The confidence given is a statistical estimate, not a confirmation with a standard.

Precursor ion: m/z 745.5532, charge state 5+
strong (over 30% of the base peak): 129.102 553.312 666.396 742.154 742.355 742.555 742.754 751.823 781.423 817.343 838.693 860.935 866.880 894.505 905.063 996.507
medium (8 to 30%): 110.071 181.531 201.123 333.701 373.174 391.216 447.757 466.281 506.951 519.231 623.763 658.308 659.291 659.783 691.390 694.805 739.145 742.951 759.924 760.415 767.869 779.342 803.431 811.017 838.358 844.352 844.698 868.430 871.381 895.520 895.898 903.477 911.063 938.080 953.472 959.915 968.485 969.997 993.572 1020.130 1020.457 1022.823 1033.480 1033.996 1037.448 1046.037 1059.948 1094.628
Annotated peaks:
  466.281 y3 +KYR
  553.312 y4 +S
  666.396 y5 +L
  333.701 y5++
  781.423 y6 +D
  391.216 y6++
  894.505 y7 +L
  447.757 y7++
  993.572 y8 +V
  1094.628 y9 +T
  691.390 y12++ +STV
  759.924 y13++ +H
  506.951 y13+++
  803.431 y14++ +S
  903.477 y16++ +AE
  996.507 y18++ +GE
  1046.037 y19++ +V
  1022.823 y27+++
  373.174 b3 +KED
  658.308 b6 +EGV
  623.763 b10++
  659.291 b11++ +A
  694.805 b12++ +A
  751.823 b13++ +N
  817.343 b14++ +M
  866.880 b15++ +V
  959.915 b17++ +GE
  1059.948 b19++ +AE
  844.352 b23+++
  911.063 b25+++ +VT
  1020.130 b28+++ +VLD
  742.154 precursor-NH3^5
  201.123 int(TV)
  110.071 H immonium
  742.355 precursor-NH3^5 M+1
  742.555 precursor-NH3^5 M+2
  742.754 precursor-NH3^5 M+3
  1020.457 b28+++ M+1
Putative peptide: KEDEGVYQC[Carbamidomethyl]HAANMVGEAESHSTVTVLDLSKYR
Conf.: 0.99
Calculated mass: 3722.7305 Da | Precursor error: -0.2 ppm | Backbone bonds with an ion: 20 of 32 | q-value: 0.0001 | Source protein: Insulin-like growth factor-binding protein-like 1 (IGFBPL1, Q8WX77) | Measured neutral mass: 3722.730 Da | Order taken from the database: K1-D3, E4-V6, Y7-H10, G16-E17, A18-E19, S22-T23, K31-R33

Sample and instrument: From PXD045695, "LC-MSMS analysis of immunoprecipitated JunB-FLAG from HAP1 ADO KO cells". Material from Homo sapiens was analysed. Sample details: strain: HAP1; material: cells; genotype: ADO knockout, transfected with JUNB-FLAG plasmid; health: chronic myelogenous leukemia derived cell line; treatment: non-targeting control siRNA; dose: 25 nM siRNA; medium: IMDM; extract: JUNB-FLAG immunoprecipitation (Flag-Trap), Arg-C digest. The mass spectrometer used was Orbitrap Eclipse, with HCD as the fragmentation method.